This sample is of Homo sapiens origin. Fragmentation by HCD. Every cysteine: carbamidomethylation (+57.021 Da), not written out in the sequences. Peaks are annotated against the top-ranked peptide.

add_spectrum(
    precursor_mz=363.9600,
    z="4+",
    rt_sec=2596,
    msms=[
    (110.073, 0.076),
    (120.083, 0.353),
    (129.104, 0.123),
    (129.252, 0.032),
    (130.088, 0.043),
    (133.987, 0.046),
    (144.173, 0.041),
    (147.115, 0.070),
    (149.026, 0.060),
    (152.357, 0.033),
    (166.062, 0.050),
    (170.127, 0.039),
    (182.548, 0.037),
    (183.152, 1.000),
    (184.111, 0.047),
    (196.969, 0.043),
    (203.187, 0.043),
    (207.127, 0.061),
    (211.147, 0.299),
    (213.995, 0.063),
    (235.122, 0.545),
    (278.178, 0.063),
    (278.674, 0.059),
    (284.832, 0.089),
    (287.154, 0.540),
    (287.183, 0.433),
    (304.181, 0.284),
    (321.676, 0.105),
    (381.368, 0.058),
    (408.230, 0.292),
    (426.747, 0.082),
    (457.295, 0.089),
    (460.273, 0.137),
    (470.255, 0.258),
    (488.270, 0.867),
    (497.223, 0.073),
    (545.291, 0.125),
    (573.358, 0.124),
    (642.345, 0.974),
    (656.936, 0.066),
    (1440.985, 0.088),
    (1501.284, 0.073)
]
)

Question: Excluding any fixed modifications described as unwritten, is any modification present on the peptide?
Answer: No, there is none to report.

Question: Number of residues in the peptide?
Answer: 12 residues in total.

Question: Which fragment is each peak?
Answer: 147.115 [y1], 408.230 [y3], 545.291 [y4], 642.345 [y5], 321.676 [y5 2+], 426.747 [y7 2+], 284.832 [y7 3+], 304.181 [b2], 488.270 [b4], 129.104 [y1-H2O], 130.088 [y1-NH3], 287.154 [b2-NH3], 470.255 [b4-H2O], 460.273 [a4], 183.152 [int LP-CO], 207.127 [int PH-CO], 211.147 [int LP], 235.122 [int PH], 110.073 [imm. H], 120.083 [imm. F]

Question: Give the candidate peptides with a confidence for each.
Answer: FRPSLPLPHFNK
P(correct): 99%